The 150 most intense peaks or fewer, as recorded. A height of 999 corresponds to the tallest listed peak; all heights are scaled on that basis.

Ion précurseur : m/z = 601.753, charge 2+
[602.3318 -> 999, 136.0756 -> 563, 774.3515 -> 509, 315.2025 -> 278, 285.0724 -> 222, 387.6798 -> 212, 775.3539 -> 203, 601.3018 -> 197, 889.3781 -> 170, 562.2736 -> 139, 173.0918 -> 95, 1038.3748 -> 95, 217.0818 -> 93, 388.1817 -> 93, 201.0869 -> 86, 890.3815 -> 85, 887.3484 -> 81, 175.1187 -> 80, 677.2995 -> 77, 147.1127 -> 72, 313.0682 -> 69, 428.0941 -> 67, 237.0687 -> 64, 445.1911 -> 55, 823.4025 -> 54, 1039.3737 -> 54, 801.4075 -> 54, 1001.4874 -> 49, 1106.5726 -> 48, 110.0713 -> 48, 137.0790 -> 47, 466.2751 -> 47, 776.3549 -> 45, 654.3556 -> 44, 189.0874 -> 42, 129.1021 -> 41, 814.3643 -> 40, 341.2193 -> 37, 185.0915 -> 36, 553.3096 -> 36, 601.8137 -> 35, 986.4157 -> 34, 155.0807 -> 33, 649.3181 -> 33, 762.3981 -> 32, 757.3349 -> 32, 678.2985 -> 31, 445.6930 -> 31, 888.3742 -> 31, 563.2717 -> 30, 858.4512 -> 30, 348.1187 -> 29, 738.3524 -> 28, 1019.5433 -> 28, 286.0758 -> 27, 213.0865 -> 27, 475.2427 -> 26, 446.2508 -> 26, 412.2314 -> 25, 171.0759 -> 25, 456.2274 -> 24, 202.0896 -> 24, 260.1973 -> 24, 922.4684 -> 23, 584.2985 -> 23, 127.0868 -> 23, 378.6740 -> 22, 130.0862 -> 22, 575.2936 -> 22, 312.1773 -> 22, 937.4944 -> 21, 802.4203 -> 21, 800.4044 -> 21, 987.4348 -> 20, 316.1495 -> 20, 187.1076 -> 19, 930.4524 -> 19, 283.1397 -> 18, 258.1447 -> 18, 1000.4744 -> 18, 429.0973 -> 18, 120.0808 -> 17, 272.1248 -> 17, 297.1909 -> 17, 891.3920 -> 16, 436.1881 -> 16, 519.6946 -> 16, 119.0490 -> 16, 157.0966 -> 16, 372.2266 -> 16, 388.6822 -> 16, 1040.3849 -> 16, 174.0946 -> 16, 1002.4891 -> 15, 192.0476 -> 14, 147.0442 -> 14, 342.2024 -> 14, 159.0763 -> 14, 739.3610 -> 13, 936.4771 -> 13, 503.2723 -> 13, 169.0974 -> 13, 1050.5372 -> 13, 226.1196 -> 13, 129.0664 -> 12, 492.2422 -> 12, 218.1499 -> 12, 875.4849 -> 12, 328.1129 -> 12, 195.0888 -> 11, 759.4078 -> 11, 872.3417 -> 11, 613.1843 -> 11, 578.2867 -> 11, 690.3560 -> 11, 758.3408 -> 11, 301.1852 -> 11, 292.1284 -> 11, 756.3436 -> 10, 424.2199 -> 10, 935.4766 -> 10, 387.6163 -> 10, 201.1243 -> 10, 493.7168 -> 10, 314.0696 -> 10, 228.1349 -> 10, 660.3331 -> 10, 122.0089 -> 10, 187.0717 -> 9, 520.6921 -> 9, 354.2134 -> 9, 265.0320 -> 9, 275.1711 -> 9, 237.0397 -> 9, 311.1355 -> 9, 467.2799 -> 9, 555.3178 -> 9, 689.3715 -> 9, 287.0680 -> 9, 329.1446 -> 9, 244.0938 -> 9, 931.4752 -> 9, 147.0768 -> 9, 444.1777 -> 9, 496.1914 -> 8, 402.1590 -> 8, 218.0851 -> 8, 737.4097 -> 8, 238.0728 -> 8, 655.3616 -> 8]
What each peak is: y1 (147.11); y2 (275.17); y3 (412.23); y4 (575.29); y5 (738.35); y6 (887.35); y6++ (444.18); y7 (986.42); y7++ (493.72); b2 (217.08); b3 (316.15); y1-H2O (129.10); y1-NH3 (130.09); y2-NH3 (258.14); b8-H2O (1038.37); b8-H2O++ (519.69); a2 (189.09); internal C[Methylthio]YYH (613.18); immonium H (110.07); immonium Y (136.08); immonium Y isotope (137.08); b2 isotope (218.09); y5 isotope (739.36); b8-H2O isotope (1039.37); b8-H2O 2nd isotope (1040.38)
ID: TDVC[Methylthio]YYHQK
Match probability: 99%
Elemental formula: C52H75N13O16S2
Monoisotopic mass: 1201.4896 Da
Share of listed intensity explained: 20%
From protein: Beta-galactoside alpha-2,6-sialyltransferase 1 (St6gal1, P13721)
Residues: 347-355
Organism: Rattus norvegicus
Precursor neutral mass: 1201.491 Da
Probably co-isolated: YC[Methylthio]DPDSYHR [z=2] - y1 (175.12); y2 (312.18); b2 (313.07); b3 (428.09); y3 (475.24); y4 (562.27); y5 (677.30); y6 (774.35); y7 (889.38)

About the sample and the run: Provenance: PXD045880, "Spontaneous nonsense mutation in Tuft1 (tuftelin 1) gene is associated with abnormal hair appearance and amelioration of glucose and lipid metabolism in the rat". Organism: Rattus norvegicus. The sample: strain: BXH6 recombinant inbred; material: liver; genotype: Tuft1 nonsense mutant. The protease here was trypsin. Measured on Orbitrap Exploris 480 (HCD).